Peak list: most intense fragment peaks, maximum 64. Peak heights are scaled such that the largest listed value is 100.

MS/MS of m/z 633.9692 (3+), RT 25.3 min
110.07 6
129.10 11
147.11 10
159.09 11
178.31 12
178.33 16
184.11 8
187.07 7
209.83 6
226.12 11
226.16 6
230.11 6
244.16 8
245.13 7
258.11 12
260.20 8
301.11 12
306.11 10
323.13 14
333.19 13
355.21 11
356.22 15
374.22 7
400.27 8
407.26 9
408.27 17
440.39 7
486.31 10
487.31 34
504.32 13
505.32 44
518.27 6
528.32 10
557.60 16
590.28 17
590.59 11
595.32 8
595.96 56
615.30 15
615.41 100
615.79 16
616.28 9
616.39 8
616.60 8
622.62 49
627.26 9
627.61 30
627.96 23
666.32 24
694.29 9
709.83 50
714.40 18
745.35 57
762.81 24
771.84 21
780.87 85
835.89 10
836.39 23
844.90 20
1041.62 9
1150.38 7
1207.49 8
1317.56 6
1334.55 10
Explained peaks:
m/z 147.11: y1
m/z 244.16: y2
m/z 400.27: y3
m/z 528.32: y4
m/z 714.40: y5
m/z 615.79: y10(2+)
m/z 666.32: y11(2+)
m/z 709.83: y12(2+)
m/z 745.35: y13(2+)
m/z 780.87: y14(2+)
m/z 844.90: y15(2+)
m/z 595.96: y16(3+)
m/z 129.10: y1-18
m/z 226.16: y2-18
m/z 835.89: y15-18(2+)
m/z 836.39: y15-17(2+)
m/z 323.13: b3-17
m/z 184.11: a2
m/z 627.96: prec-18(3+)
m/z 230.11: int. AAS
m/z 159.09: imm W
Interpretation: NPQAASTGTDNEWQRPK
Confidence in the match: almost certain, 99%
Next best: none
Mods: none
Calculated mass: 1898.8871 Da
Mass error: -0.7 ppm
Backbone bonds with an ion: 12 of 16
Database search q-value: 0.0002
Observed mass: 1898.886 Da

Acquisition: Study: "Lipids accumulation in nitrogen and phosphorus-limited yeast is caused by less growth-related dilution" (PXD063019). Species in the dataset: Yarrowia lipolytica and Rhodotorula toruloides. Sample conditions: strain: IFO0880; material: cells; method: label-free data-dependent acquisition, Orbitrap Fusion Lumos. Protease for the digest: trypsin. The data were collected using HCD fragmentation.